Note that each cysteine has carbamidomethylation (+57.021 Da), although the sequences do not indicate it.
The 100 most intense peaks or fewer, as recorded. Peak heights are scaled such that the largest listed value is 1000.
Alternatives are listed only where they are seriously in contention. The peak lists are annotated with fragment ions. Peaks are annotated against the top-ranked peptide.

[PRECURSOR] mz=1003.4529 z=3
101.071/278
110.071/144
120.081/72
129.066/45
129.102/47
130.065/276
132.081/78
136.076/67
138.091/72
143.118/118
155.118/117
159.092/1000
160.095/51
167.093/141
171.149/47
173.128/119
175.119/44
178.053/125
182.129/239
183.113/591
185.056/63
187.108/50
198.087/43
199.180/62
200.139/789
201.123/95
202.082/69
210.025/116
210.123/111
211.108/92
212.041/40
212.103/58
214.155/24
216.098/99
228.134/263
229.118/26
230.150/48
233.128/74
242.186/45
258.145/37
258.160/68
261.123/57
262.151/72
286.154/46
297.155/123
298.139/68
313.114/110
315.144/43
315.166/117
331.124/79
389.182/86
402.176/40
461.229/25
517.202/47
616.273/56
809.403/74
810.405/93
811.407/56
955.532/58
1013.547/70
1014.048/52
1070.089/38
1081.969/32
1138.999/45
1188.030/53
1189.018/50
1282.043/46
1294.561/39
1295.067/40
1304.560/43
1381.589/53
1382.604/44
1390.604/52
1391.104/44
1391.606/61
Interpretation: unassigned
Precursor neutral mass: 3007.337 Da

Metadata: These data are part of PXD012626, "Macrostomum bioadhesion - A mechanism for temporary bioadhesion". Sample: Macrostomum lignano. Sample conditions: strain: DV1; material: adhesive footprints. Digestion enzyme: trypsin. Data were collected with HCD fragmentation on Q Exactive.